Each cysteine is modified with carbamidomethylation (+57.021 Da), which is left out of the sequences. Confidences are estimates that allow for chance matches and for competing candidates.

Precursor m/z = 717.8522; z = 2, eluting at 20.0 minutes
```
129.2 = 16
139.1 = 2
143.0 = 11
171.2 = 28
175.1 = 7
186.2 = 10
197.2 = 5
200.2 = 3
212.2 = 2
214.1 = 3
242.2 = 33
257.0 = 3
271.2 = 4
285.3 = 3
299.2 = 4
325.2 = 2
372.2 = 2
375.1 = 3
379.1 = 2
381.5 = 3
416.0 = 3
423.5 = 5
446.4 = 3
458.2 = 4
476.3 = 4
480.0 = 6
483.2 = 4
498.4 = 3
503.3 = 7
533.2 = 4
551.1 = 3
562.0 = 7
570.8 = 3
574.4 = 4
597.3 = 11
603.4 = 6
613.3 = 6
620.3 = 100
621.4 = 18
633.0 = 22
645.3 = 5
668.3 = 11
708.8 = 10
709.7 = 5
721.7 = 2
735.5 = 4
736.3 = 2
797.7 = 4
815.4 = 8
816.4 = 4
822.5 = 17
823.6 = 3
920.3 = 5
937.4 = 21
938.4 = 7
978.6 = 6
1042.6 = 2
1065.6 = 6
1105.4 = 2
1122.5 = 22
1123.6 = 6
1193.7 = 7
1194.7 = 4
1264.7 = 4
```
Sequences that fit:
1. VAAAGKDSDPNYAR (0.99)
Modified residues: none
Molecular formula: C60H95N19O22
Precursor error: -0.0 ppm
Cleavages seen: 10 of 13
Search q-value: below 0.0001
From protein: DUF3052 domain-containing protein (MSMEI_4221, I7G4W9)
Position in protein: 2-15
Species: Mycolicibacterium smegmatis
Observed mass: 1433.690 Da
Peak labels:
620.3 y5
242.2 b3
171.2 b2
1122.5 y10
633.0 y12^2+
937.4 y8
621.4 y5 M+1
822.5 y7
668.3 y13^2+
143.0 a2
597.3 y11^2+
708.8 parent-18^2+
815.4 b9
562.0 y10^2+
1193.7 y11
938.4 y8 M+1
175.1 y1
1065.6 y9
1123.6 y10 M+1
613.3 b7
603.4 y5-17
735.5 y6
1194.7 y11 M+1
816.4 b9 M+1
1264.7 y12
285.3 a4
823.6 y7 M+1
214.1 a3
498.4 b6
736.3 y6 M+1
1105.4 y10-17

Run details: Taxonomy: Mycolicibacterium smegmatis. The sample was digested using trypsin. The instrument in this experiment was Orbitrap Fusion. Fragments were measured at unit resolution, so match them within 0.5 m/z.